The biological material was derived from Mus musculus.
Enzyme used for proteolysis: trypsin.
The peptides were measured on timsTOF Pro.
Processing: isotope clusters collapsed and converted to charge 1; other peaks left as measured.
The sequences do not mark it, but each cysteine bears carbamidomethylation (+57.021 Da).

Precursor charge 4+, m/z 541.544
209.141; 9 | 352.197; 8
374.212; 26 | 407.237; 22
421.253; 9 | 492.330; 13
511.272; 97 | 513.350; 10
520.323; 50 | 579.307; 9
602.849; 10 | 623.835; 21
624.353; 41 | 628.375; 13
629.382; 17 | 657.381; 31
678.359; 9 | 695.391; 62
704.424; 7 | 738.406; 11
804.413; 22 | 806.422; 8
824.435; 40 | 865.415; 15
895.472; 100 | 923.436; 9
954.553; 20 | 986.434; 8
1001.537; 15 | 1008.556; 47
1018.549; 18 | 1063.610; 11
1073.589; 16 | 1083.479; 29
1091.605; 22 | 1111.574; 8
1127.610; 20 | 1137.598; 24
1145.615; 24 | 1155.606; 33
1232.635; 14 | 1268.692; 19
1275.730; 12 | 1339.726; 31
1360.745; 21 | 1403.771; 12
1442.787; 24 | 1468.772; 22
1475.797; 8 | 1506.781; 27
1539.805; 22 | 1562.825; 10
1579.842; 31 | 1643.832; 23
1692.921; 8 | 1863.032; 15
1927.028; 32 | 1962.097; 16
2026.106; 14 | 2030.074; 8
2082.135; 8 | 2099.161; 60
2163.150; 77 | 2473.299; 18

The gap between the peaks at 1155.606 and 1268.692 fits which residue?
Subtraction gives 113.086, which matches the residue mass of leucine or isoleucine (L/I) (113.084).

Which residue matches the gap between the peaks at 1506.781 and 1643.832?
The gap is 137.051, which matches histidine (H), residue mass 137.059.

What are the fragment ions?
y8 = 895.472 | y4 = 511.272 | prec = 2163.150 | y6 = 695.391 | b5 = 520.323 | y9 = 1008.556 | y5 = 624.353 | y7 = 824.435 | b10 = 1155.606 | y17 = 1927.028 | y14-64 = 1579.842 | b12 = 1339.726 | b6 = 657.381 | y13 = 1506.781 | y3 = 374.212 | y10 = 1145.615 | b10-18 = 1137.598 | y13-64 = 1442.787 | y14 = 1643.832 | b14 = 1539.805 | b10-64 = 1091.605 | b13 = 1468.772 | b4 = 407.237 | b7 = 804.413 | y11^2 = 623.835 | b9-64 = 954.553 | y10-18 = 1127.610 | b11 = 1268.692 | b9 = 1018.549 | a6 = 629.382 | y18-64 = 1962.097 | y17-64 = 1863.032 | y18 = 2026.106 | a5 = 492.330 | b12-64 = 1275.730 | a2 = 209.141 | int(GLIH) = 421.253 | y15-64 = 1692.921 | int(LTH) = 352.197 | y7-18 = 806.422

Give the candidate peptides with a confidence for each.
HVGLIHM[Oxidation]LTHLAEALHQAR
Certainty: very strong, 99%

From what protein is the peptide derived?
Chitinase domain-containing protein 1 (Chid1, Q922Q9), residues 202 to 220.